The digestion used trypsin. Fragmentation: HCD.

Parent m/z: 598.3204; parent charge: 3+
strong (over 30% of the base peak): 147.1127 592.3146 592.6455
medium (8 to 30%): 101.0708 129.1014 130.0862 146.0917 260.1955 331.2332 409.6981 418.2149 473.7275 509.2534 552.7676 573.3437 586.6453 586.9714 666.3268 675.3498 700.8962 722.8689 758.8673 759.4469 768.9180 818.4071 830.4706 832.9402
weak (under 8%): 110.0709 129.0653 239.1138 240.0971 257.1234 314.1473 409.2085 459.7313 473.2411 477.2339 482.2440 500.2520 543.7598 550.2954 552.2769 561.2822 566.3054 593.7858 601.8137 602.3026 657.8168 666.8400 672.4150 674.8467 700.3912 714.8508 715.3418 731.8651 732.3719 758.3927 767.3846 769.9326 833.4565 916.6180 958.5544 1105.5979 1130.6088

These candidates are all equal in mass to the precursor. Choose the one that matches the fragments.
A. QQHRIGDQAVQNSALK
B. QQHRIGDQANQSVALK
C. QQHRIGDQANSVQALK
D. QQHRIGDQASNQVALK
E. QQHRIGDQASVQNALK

E fits best. Matched b and y ion counts: 14 for A, 14 for B, 14 for C, 16 for D and 18 for E.

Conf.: secure
Fragment ions:
a1	101.0708
imm(H)	110.0709
y1-H2O	129.1014
y1-NH3	130.0862
y1	147.1127
b2-H2O	239.1138
b2-NH3	240.0971
b2	257.1234
y2	260.1955
internal QNA	314.1473
y3	331.2332
b7-H2O^2+	409.2085
b7-NH3^2+	409.6981
b7^2+	418.2149
b8-H2O^2+	473.2411
b8-NH3^2+	473.7275
b8^2+	482.2440
b9-NH3^2+	509.2534
b4	550.2954
b10-H2O^2+	552.2769
b10-NH3^2+	552.7676
b10^2+	561.2822
y5	573.3437
prec-H2O^3+	592.3146
prec-NH3^3+	592.6455
b11-H2O^2+	601.8137
b11-NH3^2+	602.3026
b12-NH3^2+	666.3268
y6	672.4150
b12^2+	674.8467
y13^2+	700.3912
y13^2+ isotope	700.8962
b13-H2O^2+	722.8689
b13^2+	731.8651
b13^2+ isotope	732.3719
b14-H2O^2+	758.3927
b14-NH3^2+	758.8673
y7	759.4469
b14^2+	767.3846
y14^2+	768.9180
b7-NH3	818.4071
y8	830.4706
y15^2+	832.9402
y9	958.5544
y11	1130.6088